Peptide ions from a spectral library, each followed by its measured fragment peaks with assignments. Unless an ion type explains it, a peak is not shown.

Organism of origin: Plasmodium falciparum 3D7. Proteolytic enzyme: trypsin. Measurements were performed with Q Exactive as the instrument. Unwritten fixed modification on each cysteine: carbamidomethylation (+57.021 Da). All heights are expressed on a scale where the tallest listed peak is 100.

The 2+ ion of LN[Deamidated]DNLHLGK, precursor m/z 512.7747
[129.102 11] <y1-H2O>, [130.086 3] <y1-NH3>, [147.113 7] <y1>, [186.124 2] <y2-H2O>, [204.134 17] <y2>, [223.155 2] <int LH-CO>, [229.118 7] <b2>, [251.150 9] <int LH>, [317.218 12] <y3>, [344.143 2] <b3>,
[436.266 2] <y4-H2O>, [454.277 18] <y4>, [480.220 5] <int DNLH>, [567.367 3] <y5>, [681.406 15] <y6>, [708.329 23] <b6>, [796.431 33] <y7>, [893.443 7] <y8-H2O>, [894.430 3] <y8-NH3>, [911.458 100] <y8>,
[1024.543 21] <prec>
ID confidence: 0.99

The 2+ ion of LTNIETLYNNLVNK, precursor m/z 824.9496
[129.102 13] <y1-H2O>, [130.086 7] <y1-NH3>, [136.076 12] <imm. Y>, [147.113 16] <y1>, [187.144 19] <a2>, [197.128 28] <b2-H2O>, [200.139 67] <int NI-CO>, [215.139 29] <b2>, [216.098 21] <int TN>, [228.134 29] <int NI>,
[229.093 6] <int NN>, [261.156 62] <y2>, [311.171 58] <b3-H2O>, [329.182 81] <b3>, [342.177 12] <int NNL>, [357.177 10] <int NIE>, [360.223 33] <y3>, [414.271 44] <a4>, [442.267 24] <b4>, [458.227 12] <int TNIE>,
[473.307 15] <y4>, [505.243 11] <int LYNN>, [553.296 8] <b5-H2O>, [571.313 6] <b5>, [587.351 15] <y5>, [654.347 7] <b6-H2O>, [701.394 46] <y6>, [864.459 89] <y7>, [977.534 34] <y8>, [1078.586 65] <y9>,
[1189.618 26] <y10-H2O>, [1207.629 100] <y10>, [1320.721 6] <y11>
ID confidence: 0.99